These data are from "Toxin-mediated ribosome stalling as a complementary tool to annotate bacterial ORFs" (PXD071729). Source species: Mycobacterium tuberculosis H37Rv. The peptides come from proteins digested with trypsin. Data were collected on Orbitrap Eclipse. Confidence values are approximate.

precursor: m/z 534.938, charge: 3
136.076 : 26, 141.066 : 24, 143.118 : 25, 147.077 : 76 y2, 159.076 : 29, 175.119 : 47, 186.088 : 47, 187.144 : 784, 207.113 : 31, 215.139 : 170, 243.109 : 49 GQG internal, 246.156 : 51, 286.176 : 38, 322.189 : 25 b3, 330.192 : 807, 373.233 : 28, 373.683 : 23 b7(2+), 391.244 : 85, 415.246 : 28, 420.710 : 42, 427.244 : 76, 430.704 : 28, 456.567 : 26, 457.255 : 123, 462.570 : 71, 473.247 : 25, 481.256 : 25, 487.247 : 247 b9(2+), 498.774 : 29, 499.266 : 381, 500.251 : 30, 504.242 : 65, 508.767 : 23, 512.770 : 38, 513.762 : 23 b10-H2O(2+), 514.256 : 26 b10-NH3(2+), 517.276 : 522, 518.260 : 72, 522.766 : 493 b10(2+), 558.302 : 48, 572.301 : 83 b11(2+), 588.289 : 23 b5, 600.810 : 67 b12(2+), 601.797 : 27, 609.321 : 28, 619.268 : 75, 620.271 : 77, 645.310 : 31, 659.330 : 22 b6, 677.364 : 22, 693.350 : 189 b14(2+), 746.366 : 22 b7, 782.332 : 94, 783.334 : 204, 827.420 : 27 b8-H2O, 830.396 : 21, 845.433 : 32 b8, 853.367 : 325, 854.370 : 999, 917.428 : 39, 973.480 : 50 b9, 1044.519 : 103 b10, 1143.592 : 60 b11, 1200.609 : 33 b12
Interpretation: ALHEHASVQAVGQGAAG
Estimated confidence: 0.99
Monoisotopic mass: 1601.7910 Da
Intensity explained: 22%
Cleavages seen: 11 of 16
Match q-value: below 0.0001
From protein: Probable arylsulfatase AtsB (Aryl-sulfate sulphohydrolase) (Sulfatase) (atsB, O65931)
Residues: 954-970
Observed mass: 1601.792 Da
Order taken from the database: A1-H3, E4-H5, Q13-G14, A16-G17
Probable second peptide in the scan: TIAYDEEAR, charge 2, m/z 534.25; its peaks: y1 175.12, b2 215.14, y2 246.16, b3 286.18, y4 504.24, y5 619.27, y6 782.33, y7 853.37